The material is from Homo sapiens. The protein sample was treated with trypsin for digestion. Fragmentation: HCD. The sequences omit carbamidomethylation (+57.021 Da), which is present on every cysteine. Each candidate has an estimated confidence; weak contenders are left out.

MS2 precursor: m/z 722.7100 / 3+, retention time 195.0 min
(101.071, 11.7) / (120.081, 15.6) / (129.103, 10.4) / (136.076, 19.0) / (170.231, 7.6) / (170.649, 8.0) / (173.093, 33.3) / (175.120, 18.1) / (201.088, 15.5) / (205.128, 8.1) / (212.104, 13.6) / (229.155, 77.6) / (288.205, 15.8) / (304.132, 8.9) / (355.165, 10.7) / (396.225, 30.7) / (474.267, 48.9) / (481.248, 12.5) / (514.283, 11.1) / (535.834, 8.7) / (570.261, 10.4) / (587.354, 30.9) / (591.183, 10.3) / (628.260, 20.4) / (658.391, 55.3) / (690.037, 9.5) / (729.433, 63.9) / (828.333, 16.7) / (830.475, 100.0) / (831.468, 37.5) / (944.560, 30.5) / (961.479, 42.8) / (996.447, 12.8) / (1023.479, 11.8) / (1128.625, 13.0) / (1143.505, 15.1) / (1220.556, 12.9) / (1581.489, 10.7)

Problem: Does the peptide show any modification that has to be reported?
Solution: No, nothing to report.

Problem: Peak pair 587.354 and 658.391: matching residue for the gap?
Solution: The difference is 71.037, which corresponds to alanine (A), residue mass 71.037.

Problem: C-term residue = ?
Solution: Arginine (R).

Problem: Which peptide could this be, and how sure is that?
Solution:
1. AEPNSAEEPLGQLTAALGELR, near certain

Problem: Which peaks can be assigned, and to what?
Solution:
immonium Q: 101.071
a2: 173.093
y1: 175.120
b2: 201.088
int. PN: 212.104
y2: 288.205
int. PLGQ: 396.225
y4: 474.267
b6: 570.261
y5: 587.354
int. PNSAEE: 628.260
y6: 658.391
y7: 729.433
b8: 828.333
y8: 830.475
y11: 1128.625

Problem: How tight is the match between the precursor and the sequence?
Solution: The theoretical m/z is 722.7061, which gives an error of +5.4 ppm.